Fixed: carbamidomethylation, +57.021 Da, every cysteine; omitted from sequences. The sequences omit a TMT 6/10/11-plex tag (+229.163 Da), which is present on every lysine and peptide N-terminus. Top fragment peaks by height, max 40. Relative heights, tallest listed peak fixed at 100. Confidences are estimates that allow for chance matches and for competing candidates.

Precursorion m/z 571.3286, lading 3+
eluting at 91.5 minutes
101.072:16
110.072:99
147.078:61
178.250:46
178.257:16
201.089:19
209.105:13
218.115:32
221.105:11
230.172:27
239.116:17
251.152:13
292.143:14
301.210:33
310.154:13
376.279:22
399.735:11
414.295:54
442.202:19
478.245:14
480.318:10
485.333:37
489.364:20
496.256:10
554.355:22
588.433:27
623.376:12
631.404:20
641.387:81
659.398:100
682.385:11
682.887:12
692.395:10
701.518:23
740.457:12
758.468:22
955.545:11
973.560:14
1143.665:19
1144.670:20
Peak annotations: 659.398 = b5; 110.072 = imm. H; 641.387 = b5-H2O; 147.078 = y1; 414.295 = b2; 485.333 = b3; 301.210 = b1; 218.115 = y2; 230.172 = cleaved tag; 554.355 = b4-H2O; 758.468 = b6; 1144.670 = b10 isotope; 631.404 = a5; 201.089 = y2-NH3; 1143.665 = b10; 239.116 = int. HT; 101.072 = imm. Q; 973.560 = b8; 292.143 = int. AHT-H2O; 209.105 = int. AH; 310.154 = int. AHT; 740.457 = b6-H2O; 682.887 = b12-H2O++ isotope; 955.545 = b8-H2O; 221.105 = int. HT-H2O; 682.385 = b12-H2O++
Peptide: AIASSVQSVAHTIAQ
Certainty: 99%
Other candidates: none in contention
Chemical formula: C71[13C]4H127N20[15N]O24
Error: +10.1 ppm
Matched intensity: 76%
Cleavages seen: 9 of 14
Source protein: FMN-binding domain protein (Dhaf_0738, B8FW16)
Observed mass: 1710.964 Da
Termini: one end was not made by the enzyme

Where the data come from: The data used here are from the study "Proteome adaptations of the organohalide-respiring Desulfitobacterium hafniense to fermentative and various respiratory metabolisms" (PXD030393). Sample from Desulfitobacterium hafniense DCB-2. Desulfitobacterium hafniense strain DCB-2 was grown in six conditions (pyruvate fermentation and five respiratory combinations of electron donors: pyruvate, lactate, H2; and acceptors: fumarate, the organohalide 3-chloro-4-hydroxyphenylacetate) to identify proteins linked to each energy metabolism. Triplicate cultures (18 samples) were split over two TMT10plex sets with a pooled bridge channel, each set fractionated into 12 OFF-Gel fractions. The sample: strain: DCB-2; material: cells; extract: OFF-Gel peptide fraction; fraction: 09. Enzymatic digestion was performed using trypsin. Spectra were recorded on Orbitrap Fusion Lumos using HCD fragmentation.